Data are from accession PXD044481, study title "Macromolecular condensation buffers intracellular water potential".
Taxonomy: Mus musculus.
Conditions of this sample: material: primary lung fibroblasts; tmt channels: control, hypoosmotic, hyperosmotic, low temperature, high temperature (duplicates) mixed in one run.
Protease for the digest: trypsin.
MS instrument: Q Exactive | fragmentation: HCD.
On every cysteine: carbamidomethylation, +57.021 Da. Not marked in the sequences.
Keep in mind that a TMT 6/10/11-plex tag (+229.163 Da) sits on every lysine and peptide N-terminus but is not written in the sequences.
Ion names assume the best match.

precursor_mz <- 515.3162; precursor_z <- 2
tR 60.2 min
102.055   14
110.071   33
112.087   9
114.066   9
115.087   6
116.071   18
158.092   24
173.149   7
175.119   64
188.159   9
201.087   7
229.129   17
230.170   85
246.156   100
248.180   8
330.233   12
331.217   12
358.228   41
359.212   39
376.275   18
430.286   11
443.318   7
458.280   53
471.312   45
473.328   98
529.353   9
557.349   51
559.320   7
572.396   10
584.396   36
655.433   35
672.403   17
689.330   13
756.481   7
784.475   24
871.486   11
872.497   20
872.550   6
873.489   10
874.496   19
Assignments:
102.06,immonium E
112.09,immonium R-17
158.09,y1-17
175.12,y1
201.09,internal AE
229.13,y2-17
230.17,whole tag
246.16,y2
330.23,a1
358.23,b1
443.32,a2
471.31,b2
559.32,y5
584.40,b3
655.43,b4
672.40,y6
756.48,a5
784.48,b5
Leading candidate: QLIAEAR
How sure: 0.99
Could also be: none found
Elemental formula: C42[13C]4H81N12[15N]O13
Theoretical neutral mass: 1028.6181 Da
Mass error: -0.3 ppm
Explained intensity: 54%
Backbone bonds with an ion: 6 of 6
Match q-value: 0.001
Organism: Mus musculus